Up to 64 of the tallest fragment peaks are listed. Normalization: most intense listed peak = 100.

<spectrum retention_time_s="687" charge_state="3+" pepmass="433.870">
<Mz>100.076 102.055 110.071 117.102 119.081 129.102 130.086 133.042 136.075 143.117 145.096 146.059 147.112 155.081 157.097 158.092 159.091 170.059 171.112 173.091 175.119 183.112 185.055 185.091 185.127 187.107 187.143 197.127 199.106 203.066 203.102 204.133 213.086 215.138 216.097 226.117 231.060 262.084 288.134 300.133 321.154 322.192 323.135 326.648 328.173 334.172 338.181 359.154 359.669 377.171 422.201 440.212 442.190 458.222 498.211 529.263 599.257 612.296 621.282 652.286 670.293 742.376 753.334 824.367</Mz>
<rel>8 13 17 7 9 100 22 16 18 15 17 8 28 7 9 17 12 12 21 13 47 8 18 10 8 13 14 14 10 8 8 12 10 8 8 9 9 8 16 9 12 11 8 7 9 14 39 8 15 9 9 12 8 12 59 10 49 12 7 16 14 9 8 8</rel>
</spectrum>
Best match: DDKVATATC[Carbamidomethyl]YR
Probability correct: 0.99
Other possibilities: none in contention
Chemical formula: C53H86N16O20S | Theoretical neutral mass: 1298.5925 Da | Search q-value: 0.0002 | Species: Salmo salar | Residues the ladder does not order: none
Fragment assignments:
175.119: y1
338.181: y2
498.211: y3
599.257: y4
300.133: y4(2+)
670.293: y5
231.060: b2
359.154: b3
458.222: b4
529.263: b5
158.092: y1-NH3
321.154: y2-NH3
652.286: y5-H2O
326.648: y5-H2O(2+)
753.334: y6-H2O
377.171: y6-H2O(2+)
824.367: y7-H2O
440.212: b4-H2O
612.296: b6-H2O
203.066: a2
133.042: C(cam) immonium
136.075: Y immonium

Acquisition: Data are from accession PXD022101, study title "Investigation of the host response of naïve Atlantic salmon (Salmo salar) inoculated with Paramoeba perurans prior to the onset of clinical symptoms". Taxon: Salmo salar. The protease used was trypsin. The instrument was Q Exactive, and the fragmentation method was HCD.